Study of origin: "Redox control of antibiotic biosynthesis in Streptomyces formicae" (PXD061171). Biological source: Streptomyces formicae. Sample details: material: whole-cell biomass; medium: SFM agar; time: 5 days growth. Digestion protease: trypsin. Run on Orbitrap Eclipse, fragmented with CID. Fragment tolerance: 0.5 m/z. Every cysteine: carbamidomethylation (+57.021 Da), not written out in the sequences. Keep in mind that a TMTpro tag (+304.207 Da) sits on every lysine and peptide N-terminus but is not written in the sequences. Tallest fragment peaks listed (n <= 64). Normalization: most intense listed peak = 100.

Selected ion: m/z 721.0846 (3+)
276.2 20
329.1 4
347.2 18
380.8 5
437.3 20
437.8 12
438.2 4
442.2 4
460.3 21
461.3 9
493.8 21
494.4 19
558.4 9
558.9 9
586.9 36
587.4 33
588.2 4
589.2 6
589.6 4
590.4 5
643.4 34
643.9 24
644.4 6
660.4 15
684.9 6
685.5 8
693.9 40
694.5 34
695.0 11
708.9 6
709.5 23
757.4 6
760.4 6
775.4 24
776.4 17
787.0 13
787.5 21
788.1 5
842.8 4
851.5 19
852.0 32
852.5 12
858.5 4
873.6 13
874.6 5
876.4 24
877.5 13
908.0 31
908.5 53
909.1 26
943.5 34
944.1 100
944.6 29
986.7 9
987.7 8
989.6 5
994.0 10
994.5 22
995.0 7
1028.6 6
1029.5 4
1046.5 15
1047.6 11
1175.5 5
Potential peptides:
* AIASLLIEGLTDAEIATR (0.99)
Modified residues: only the fixed ones
Chemical formula: C89[13C]7H166N22[15N]2O31
Monoisotopic mass: 2160.2326 Da
Mass error: -0.3 ppm
Explained intensity: 52%
Bonds covered: 13 of 17
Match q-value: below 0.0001
Organism: Streptomyces formicae
Stretches of unproven order: A1-L5
Fragment assignments:
y2: 276.2
y3-H2O: 329.1
y3: 347.2
b6 2+: 437.3
y4-H2O: 442.2
y4: 460.3
y4 M+1: 461.3
b7 2+: 493.8
b8 2+: 558.4
b9 2+: 586.9
y5: 589.2
b10 2+: 643.4
y6: 660.4
b11-H2O 2+: 684.9
b11 2+: 693.9
y7-H2O: 757.4
b5: 760.4
y7: 775.4
b13 2+: 787.0
b14 2+: 851.5
y8-H2O: 858.5
b6: 873.6
b6 M+1: 874.6
y8: 876.4
y8 M+1: 877.5
b15 2+: 908.5
b16 2+: 943.5
b7: 986.7
y9: 989.6
b17 2+: 994.5
y10-H2O: 1028.6
y10-H2O M+1: 1029.5
y10: 1046.5
y10 M+1: 1047.6
y11: 1175.5